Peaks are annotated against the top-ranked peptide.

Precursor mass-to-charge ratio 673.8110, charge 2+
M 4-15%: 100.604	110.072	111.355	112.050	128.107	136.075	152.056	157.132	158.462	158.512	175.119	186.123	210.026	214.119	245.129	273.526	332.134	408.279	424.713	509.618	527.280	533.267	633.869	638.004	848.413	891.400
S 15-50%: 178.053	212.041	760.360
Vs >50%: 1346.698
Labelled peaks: y1 at 175.12 | y6 at 760.36 | y7 at 891.40 | b2 at 214.12 | a2 at 186.12
Suggested sequence: NVNGAMPFPEDR
Conf.: 90%
Mass error: -0.8 ppm; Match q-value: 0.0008; Measured neutral mass: 1345.607 Da; Residues the ladder does not order: N1-V2, N3-A5, P7-D11

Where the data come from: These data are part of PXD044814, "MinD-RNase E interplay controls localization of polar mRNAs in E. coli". The sample originates from Escherichia coli. Sample conditions: strain: chi1488 (minicell-producing); material: minicells (cell poles); extract: anti-GFP pull-down of MS2-GFP-bound RNA, on-bead tryptic digest. Proteins were digested with trypsin. The mass spectrometer used for acquisition was Q Exactive Plus. Multiply charged fragments may be listed at their singly charged m/z, since the data were charge-deconvoluted.